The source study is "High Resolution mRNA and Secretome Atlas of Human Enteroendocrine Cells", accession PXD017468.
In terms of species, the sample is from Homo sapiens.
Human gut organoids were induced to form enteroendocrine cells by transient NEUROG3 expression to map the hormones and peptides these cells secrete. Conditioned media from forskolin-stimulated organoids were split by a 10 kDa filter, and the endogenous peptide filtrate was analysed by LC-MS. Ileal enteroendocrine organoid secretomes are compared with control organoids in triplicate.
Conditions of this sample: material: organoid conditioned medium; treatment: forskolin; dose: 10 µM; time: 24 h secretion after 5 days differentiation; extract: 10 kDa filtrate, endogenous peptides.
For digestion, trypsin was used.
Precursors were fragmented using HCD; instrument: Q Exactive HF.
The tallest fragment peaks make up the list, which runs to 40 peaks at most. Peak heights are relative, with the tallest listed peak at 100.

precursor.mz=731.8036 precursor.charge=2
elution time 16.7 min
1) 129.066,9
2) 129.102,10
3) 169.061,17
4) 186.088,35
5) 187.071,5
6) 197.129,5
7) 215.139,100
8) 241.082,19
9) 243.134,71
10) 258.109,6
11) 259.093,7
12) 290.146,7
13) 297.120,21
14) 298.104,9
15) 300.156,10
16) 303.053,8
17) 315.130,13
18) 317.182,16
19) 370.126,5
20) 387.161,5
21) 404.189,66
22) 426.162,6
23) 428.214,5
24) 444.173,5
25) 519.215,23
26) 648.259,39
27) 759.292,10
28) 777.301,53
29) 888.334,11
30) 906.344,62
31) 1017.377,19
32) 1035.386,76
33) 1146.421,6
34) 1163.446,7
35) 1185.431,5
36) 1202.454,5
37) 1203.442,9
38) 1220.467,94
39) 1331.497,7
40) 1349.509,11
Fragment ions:
290.146,y2 +RD
404.189,y3 +N
519.215,y4 +D
648.259,y5 +E
777.301,y6 +E
906.344,y7 +E
1035.386,y8 +E
1163.446,y9 +Q
1220.467,y10 +G
1349.509,y11 +E
243.134,b2 +LE
300.156,b3 +G
428.214,b4 +Q
387.161,y3-17
759.292,y6-18
888.334,y7-18
1017.377,y8-18
1146.421,y9-17
1202.454,y10-18
1203.442,y10-17
1331.497,y11-18
215.139,a2
169.061,int(EG-18)
186.088,int(GQ)
187.071,int(EG)
241.082,int(EE-18)
258.109,int(QE)
259.093,int(EE)
297.120,int(EGQ-18)
315.130,int(EGQ)
444.173,int(EGQE)
Peptide call: LEGQEEEEDNRD
Reliability: 99%
Other possibilities: none found
Modifications: none
Monoisotopic mass: 1461.5856 Da
Precursor mass error: +4.8 ppm
Backbone bonds with an ion: 10 of 11
Organism: Homo sapiens
Termini: one end was not made by the enzyme
Stretches of unproven order: R11-D12